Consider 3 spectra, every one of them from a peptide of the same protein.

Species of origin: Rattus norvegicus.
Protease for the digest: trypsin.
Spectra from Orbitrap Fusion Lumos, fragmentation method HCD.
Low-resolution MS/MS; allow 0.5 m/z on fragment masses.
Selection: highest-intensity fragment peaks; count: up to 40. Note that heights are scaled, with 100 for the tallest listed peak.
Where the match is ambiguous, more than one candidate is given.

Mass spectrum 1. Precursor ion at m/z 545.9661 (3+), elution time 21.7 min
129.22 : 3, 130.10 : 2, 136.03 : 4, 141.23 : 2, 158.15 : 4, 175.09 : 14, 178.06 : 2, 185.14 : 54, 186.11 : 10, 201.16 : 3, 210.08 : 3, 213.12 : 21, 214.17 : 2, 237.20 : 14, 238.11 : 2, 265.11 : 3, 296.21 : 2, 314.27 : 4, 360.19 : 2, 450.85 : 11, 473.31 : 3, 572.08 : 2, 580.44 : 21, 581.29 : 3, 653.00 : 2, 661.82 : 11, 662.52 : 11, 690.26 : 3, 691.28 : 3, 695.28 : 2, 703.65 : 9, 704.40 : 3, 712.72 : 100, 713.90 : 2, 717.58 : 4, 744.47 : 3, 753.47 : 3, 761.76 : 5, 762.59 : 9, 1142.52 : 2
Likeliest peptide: LVTYGSDRAEALK(cam)R
Match probability: 90%
Marked peaks:
- 175.09: y1
- 360.19: y2
- 473.31: y3
- 237.20: y3++
- 744.47: y6
- 450.85: y7++
- 580.44: y10++
- 661.82: y11++
- 712.72: y12++
- 761.76: y13++
- 213.12: b2
- 314.27: b3
- 653.00: y11-H2O++
- 703.65: y12-H2O++
- 296.21: b3-H2O
- 185.14: a2
- 136.03: Imm-Y

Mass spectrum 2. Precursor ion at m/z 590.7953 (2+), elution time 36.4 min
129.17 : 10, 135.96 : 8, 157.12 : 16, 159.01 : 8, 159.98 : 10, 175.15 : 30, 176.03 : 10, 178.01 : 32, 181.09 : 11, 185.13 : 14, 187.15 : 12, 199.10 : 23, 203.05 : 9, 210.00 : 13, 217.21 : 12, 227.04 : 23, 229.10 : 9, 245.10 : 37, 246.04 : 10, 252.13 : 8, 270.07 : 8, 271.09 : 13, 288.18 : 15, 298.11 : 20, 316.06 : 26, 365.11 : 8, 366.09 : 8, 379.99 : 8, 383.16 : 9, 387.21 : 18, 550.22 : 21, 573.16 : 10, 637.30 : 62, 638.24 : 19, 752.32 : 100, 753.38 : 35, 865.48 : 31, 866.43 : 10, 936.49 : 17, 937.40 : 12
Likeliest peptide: EDALDSYVIR
Match probability: 99%
Marked peaks:
- 175.15: y1
- 288.18: y2
- 387.21: y3
- 550.22: y4
- 637.30: y5
- 752.32: y6
- 865.48: y7
- 936.49: y8
- 245.10: b2
- 316.06: b3
- 157.12: y1-H2O
- 270.07: y2-H2O
- 271.09: y2-NH3
- 227.04: b2-H2O
- 298.11: b3-H2O
- 135.96: Imm-Y
- 638.24: y5 13C
- 753.38: y6 13C
- 866.43: y7 13C
- 937.40: y8 13C

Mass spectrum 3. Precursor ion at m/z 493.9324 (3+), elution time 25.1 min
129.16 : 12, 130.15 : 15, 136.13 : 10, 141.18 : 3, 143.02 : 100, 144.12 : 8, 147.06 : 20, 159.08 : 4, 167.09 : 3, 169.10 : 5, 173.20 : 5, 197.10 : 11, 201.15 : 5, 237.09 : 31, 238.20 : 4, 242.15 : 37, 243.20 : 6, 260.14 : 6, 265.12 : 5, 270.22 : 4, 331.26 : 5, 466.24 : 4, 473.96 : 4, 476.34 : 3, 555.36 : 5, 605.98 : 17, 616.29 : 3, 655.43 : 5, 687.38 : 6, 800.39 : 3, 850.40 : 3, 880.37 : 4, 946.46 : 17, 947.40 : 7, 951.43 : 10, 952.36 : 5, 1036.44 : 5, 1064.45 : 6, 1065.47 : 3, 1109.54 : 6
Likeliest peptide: (cam)-LVTYGSDRAEALK
Match probability: 85%
Marked peaks:
- 147.06: y1
- 260.14: y2
- 331.26: y3
- 687.38: y6
- 946.46: y9
- 473.96: y9++
- 1109.54: y10
- 555.36: y10++
- 605.98: y11++
- 655.43: y12++
- 270.22: b2
- 129.16: y1-H2O
- 130.15: y1-NH3
- 466.24: b8-H2O++
- 143.02: a1
- 242.15: a2 or y2-H2O
- 136.13: Imm-Y
- 947.40: y9 13C

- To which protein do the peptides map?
  Propionyl-CoA carboxylase alpha chain, mitochondrial (Pcca, P14882).

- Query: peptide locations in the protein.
  LVTYGSDRAEALK (461-473), LVTYGSDRAEALKR (461-474), EDALDSYVIR (476-485).

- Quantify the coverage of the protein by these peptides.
  The covered part amounts to 24 of 737 residues (3%).